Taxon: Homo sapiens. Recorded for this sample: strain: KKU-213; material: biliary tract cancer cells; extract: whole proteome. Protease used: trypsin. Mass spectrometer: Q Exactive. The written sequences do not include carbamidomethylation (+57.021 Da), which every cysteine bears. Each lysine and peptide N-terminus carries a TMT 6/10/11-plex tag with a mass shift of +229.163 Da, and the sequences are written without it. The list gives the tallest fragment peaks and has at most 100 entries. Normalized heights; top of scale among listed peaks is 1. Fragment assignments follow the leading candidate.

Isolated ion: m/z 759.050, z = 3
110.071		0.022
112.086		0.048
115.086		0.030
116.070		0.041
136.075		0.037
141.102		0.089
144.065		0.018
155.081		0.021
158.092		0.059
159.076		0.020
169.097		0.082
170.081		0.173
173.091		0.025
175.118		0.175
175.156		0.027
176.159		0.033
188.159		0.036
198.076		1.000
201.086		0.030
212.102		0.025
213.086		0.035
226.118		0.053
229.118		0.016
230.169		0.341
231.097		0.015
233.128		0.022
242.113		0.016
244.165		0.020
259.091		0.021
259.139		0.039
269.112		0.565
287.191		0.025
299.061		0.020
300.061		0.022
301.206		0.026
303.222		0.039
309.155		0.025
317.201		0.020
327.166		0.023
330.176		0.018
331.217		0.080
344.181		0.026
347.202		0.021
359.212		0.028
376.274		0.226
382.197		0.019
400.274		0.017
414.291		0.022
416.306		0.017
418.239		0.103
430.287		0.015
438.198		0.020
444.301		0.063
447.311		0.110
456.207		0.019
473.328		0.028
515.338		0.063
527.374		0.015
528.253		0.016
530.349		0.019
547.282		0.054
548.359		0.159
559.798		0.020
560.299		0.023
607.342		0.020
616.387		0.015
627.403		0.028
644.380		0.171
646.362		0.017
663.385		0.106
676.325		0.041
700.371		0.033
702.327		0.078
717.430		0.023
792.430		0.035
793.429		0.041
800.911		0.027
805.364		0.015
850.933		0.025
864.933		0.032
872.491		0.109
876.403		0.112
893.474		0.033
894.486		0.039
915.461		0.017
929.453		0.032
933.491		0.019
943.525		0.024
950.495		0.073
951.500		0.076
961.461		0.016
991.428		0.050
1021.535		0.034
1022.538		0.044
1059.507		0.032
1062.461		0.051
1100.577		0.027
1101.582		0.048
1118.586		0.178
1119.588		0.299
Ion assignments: 175.118: y1, 347.202: y3, 418.239: y4, 547.282: y5, 676.325: y6, 805.364: y7, 876.403: y8, 991.428: y9, 1062.461: y10, 702.327: y13++, 331.217: b1, 444.301: b2, 515.338: b3, 644.380: b4, 872.491: b6, 943.525: b7, 607.342: b9++, 700.371: b11++, 864.933: b14++, 929.453: b15++, 158.092: y1-NH3, 259.139: y2-NH3, 330.176: y3-NH3, 303.222: a1, 416.306: a2, 616.387: a4, 112.086: imm. R-NH3, 230.169: whole tag
Top hit: TLAEIN[Deamidated]ANRADAEEEAATR
Confidence: 98%
Modified residues: deamidation on N6 | Molecular formula: C90[13C]4H156N27[15N]O37 | Theoretical neutral mass: 2274.1291 Da | Share of listed intensity explained: 29% | Backbone bonds with an ion: 15 of 18 | Protein's organism: Homo sapiens | Order not shown by the fragments: I5-N6, N8-R9, A17-T18